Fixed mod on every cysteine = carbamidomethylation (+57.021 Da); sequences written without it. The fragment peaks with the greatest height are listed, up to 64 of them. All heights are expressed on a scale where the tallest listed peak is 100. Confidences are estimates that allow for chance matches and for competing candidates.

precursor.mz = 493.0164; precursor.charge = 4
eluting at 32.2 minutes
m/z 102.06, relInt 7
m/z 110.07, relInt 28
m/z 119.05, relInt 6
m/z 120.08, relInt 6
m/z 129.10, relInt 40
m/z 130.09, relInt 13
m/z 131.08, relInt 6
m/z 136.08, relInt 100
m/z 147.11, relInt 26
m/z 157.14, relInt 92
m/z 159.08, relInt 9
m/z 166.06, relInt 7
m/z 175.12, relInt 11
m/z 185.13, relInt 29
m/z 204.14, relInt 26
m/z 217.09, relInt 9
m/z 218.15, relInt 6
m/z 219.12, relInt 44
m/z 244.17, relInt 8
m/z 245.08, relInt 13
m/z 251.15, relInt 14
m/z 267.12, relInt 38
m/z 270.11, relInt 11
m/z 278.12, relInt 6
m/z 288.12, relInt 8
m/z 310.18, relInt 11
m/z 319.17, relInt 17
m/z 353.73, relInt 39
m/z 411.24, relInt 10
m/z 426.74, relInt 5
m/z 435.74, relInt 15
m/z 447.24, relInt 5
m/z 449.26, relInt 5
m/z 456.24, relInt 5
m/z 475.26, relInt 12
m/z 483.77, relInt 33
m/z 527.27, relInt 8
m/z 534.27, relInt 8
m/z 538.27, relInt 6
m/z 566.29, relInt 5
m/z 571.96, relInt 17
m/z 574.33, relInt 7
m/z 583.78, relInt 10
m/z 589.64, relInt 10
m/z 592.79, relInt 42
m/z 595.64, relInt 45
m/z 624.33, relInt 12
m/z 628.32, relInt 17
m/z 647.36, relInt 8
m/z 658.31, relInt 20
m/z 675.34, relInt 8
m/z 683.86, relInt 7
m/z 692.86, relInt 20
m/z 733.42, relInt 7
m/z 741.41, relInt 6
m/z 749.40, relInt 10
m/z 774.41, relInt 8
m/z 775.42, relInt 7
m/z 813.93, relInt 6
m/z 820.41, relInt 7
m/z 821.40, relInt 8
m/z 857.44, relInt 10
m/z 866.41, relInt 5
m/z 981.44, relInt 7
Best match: ALASELHTNKEQLSHYK, 0.99
Chemical formula: C86H137N25O28
Theoretical neutral mass: 1968.0065 Da
Precursor error: +15.2 ppm
Explained intensity: 53%
Neutral mass: 1968.036 Da
Labelled peaks:
- 147.11: y1
- 310.18: y2
- 447.24: y3
- 534.27: y4
- 647.36: y5
- 775.42: y6
- 624.33: y10++
- 692.86: y11++
- 749.40: y12++
- 813.93: y13++
- 857.44: y14++
- 571.96: y14+++
- 595.64: y15+++
- 185.13: b2
- 129.10: y1-H2O
- 130.09: y1-NH3
- 683.86: y11-H2O++
- 157.14: a2
- 131.08: int(AS-CO)
- 159.08: int(AS)
- 217.09: int(SE)
- 251.15: int(LH)
- 270.11: int(ASE-H2O)
- 288.12: int(ASE)
- 102.06: imm. E
- 110.07: imm. H
- 136.08: imm. Y

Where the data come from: The sample: material: bacterial cells; medium: meat simulation medium; time: exponential growth phase. Digestion: trypsin. Fragmentation was carried out by HCD, with Q Exactive HF-X as the instrument.